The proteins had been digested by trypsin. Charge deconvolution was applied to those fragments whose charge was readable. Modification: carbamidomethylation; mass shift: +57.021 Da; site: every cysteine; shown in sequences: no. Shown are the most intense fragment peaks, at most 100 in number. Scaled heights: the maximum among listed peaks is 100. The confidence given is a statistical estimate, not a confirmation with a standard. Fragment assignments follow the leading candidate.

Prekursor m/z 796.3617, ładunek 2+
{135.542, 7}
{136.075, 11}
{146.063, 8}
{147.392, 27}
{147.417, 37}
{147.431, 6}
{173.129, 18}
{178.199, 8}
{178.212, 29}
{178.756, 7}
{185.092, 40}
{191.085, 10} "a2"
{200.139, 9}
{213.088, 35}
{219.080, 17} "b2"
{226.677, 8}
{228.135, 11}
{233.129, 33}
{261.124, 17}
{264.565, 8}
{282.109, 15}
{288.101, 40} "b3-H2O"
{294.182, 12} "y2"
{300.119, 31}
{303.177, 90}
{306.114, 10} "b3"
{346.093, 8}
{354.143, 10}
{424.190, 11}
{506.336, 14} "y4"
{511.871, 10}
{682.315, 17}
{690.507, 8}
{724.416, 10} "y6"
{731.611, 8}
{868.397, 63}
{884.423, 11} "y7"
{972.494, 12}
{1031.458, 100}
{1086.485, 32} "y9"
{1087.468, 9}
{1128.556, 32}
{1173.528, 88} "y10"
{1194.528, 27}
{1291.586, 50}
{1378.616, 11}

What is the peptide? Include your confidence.
MSSLSDSCSMLVFK
Estimated probability: 99%

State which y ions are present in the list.
y2, y4, y6, y7, y9 and y10.